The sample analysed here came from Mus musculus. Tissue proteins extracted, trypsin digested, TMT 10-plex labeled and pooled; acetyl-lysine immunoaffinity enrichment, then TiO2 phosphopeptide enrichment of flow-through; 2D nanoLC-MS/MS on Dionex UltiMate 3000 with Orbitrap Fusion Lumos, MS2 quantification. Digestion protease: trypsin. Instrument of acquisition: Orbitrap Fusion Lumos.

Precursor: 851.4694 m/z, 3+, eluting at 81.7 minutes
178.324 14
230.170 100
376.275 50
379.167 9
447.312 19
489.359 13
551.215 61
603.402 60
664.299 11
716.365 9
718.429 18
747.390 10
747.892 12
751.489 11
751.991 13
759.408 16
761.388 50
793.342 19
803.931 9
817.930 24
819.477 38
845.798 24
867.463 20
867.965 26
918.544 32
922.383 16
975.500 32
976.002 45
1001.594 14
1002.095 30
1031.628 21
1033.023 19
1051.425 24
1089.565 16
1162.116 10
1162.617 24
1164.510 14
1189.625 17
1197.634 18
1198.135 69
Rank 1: [TMT6plex]-C[Methylthio]GDLEEELK[TMT6plex]IVTN[Deamidated]NLK[TMT6plex]
P(correct): 0.99
Molecular formula: C102[13C]12H193N22[15N]3O35S2
Share of listed intensity explained: 75%
Protein match: Tropomyosin beta chain (Tpm2, P58774)
Stretches of unproven order: G2-D3
Ions assigned: 230.170: intact tag; 376.275: y1; 379.167: b1; 489.359: y2; 551.215: b3; 603.402: y3; 664.299: b4; 718.429: y4; 751.489: y9 2+; 751.991: y9 2+ 13C; 761.388: b9 2+; 793.342: b5; 817.930: b10 2+; 819.477: y5; 845.798: precursor-NH3 3+; 867.463: b11 2+; 867.965: b11 2+ 13C; 918.544: y6; 922.383: b6; 975.500: b13 2+; 976.002: b13 2+ 13C; 1001.594: y13 2+; 1002.095: y13 2+ 13C; 1031.628: y7; 1051.425: b7; 1164.510: b8